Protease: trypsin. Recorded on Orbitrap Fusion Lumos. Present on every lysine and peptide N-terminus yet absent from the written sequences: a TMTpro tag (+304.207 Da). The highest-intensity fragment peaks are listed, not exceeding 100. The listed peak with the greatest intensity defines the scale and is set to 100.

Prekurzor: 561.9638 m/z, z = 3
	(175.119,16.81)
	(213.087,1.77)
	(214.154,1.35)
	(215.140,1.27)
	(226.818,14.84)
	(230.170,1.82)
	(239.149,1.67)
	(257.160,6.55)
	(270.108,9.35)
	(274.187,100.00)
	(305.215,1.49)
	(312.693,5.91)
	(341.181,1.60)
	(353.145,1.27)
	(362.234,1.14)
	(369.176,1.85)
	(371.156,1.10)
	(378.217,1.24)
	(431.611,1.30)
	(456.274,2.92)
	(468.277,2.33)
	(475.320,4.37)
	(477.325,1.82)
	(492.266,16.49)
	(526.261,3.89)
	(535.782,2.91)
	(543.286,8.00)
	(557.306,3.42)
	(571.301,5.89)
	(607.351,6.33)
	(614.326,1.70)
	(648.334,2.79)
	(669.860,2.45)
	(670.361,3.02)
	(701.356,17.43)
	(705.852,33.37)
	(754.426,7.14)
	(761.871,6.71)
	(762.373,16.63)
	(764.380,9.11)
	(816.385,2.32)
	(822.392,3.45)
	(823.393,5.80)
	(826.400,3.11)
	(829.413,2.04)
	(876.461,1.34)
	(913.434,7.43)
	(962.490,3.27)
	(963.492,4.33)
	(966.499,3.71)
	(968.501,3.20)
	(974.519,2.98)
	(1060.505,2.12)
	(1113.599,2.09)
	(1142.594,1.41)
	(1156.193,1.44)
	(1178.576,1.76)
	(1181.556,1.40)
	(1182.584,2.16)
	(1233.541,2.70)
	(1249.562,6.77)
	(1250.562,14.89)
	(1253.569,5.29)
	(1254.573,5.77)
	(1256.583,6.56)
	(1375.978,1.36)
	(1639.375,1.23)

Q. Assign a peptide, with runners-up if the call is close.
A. YRFPDSAPGDVR (almost certain, 99%)

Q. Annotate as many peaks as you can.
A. 175.119 is y1 | 213.087 is internal PD | 257.160 is y2-NH3 | 270.108 is internal PGD | 274.187 is y2 | 305.215 is intact tag | 312.693 is b2^2 | 369.176 is internal PGDV | 371.156 is internal PDSA | 468.277 is b1 | 492.266 is b5^2 | 526.261 is y5-NH3 | 535.782 is b6^2 | 543.286 is y5 | 571.301 is b7^2 | 607.351 is b2-NH3 | 614.326 is y6 | 648.334 is b9^2 | 701.356 is y7 | 705.852 is b10^2 | 754.426 is b3-NH3 | 816.385 is y8 | 913.434 is y9 | 966.499 is b5-NH3 | 1060.505 is y10